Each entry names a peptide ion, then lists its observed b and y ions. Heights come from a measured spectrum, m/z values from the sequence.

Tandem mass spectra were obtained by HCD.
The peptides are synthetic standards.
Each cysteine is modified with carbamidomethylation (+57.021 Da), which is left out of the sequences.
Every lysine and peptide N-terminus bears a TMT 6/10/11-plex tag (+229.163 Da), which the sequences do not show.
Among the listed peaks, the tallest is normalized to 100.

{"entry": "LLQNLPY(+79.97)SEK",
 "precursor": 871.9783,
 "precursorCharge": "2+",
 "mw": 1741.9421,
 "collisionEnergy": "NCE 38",
 "mzs": [343.2543, 376.2757, 456.3383, 466.7200, 505.3183, 523.2621, 584.3969, 592.3503, 698.4398, 811.5239, 835.3800, 932.4328, 1045.5168, 1159.5598, 1367.6809, 1400.7024],
 "intensities": [100, 57, 60, 6, 13, 1, 48, 22, 76, 46, 3, 65, 13, 7, 2, 3],
 "label": ["b_1+", "y_1+", "b_2+", "y_5++", "y_2+", "y_6++", "b_3+", "y_3+", "b_4+", "b_5+", "y_4+", "y_5+", "y_6+", "y_7+", "b_9+", "y_9+"]}

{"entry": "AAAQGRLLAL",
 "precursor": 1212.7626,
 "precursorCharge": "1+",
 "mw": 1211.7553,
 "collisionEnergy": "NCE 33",
 "mzs": [301.2073, 372.2444, 443.2816, 571.3401, 585.4083, 628.3616, 642.4297, 770.4883, 784.4627, 841.5254, 897.5468, 912.5625, 1010.6309, 1081.6680],
 "intensities": [29, 42, 57, 84, 14, 22, 27, 15, 100, 14, 24, 13, 32, 68],
 "label": ["b_1+", "b_2+", "b_3+", "b_4+", "y_5+", "b_5+", "y_6+", "y_7+", "b_6+", "y_8+", "b_7+", "y_9+", "b_8+", "b_9+"]}

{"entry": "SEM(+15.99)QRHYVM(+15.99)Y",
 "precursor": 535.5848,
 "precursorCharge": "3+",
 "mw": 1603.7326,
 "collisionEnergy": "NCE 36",
 "mzs": [182.0812, 317.2022, 329.1166, 439.2236, 446.2448, 507.7531, 589.2847, 638.8189, 712.3366, 721.3388, 877.4399, 884.4083],
 "intensities": [13, 1, 15, 21, 7, 100, 82, 35, 5, 3, 4, 1],
 "label": ["y_1+", "b_1+", "y_2+", "b_5++", "b_2+", "b_6++", "b_7++", "b_8++", "b_9++", "b_4+", "b_5+", "y_6+"]}

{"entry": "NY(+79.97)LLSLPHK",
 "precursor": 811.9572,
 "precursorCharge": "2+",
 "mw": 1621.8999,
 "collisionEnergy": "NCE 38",
 "mzs": [344.2131, 376.2757, 513.3347, 587.2428, 610.3874, 700.3268, 723.4715, 810.5035, 813.4109, 900.4429, 923.5876, 1013.5270, 1036.6716],
 "intensities": [34, 92, 20, 18, 100, 26, 8, 12, 19, 11, 7, 9, 5],
 "label": ["b_1+", "y_1+", "y_2+", "b_2+", "y_3+", "b_3+", "y_4+", "y_5+", "b_4+", "b_5+", "y_6+", "b_6+", "y_7+"]}

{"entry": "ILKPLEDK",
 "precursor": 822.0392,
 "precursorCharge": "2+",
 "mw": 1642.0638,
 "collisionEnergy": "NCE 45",
 "mzs": [343.2543, 376.2757, 456.3383, 491.3027, 594.3737, 620.3453, 650.9156, 733.4293, 813.5963, 830.4821, 1023.7330, 1152.7756, 1187.7400, 1267.8026, 1300.8241],
 "intensities": [100, 83, 61, 20, 3, 17, 2, 7, 39, 71, 3, 2, 5, 5, 2],
 "label": ["b_1+", "y_1+", "b_2+", "y_2+", "y_6++", "y_3+", "y_7++", "y_4+", "b_3+", "y_5+", "b_5+", "b_6+", "y_6+", "b_7+", "y_7+"]}

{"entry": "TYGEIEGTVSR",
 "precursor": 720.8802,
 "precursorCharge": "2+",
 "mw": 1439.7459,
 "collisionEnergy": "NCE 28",
 "mzs": [175.1190, 262.1510, 331.2179, 494.2812, 519.2885, 551.3027, 648.3311, 680.3453, 761.4152, 793.4293, 922.4719, 947.4792, 979.4934, 1080.5410, 1110.5426, 1179.6095, 1266.6415],
 "intensities": [42, 13, 63, 30, 100, 11, 10, 52, 38, 28, 74, 37, 14, 26, 62, 21, 18],
 "label": ["y_1+", "y_2+", "b_1+", "b_2+", "y_5+", "b_3+", "y_6+", "b_4+", "y_7+", "b_5+", "b_6+", "y_9+", "b_7+", "b_8+", "y_10+", "b_9+", "b_10+"]}

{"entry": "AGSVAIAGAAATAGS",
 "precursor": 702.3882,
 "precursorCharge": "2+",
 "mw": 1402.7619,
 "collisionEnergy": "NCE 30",
 "mzs": [163.0713, 335.1561, 406.1932, 544.3292, 615.3663, 728.4504, 799.4875, 856.5090, 927.5461, 998.5832, 1069.6204, 1170.6680],
 "intensities": [11, 17, 6, 22, 83, 100, 72, 50, 78, 61, 39, 11],
 "label": ["y_2+", "y_4+", "y_5+", "b_4+", "b_5+", "b_6+", "b_7+", "b_8+", "b_9+", "b_10+", "b_11+", "b_12+"]}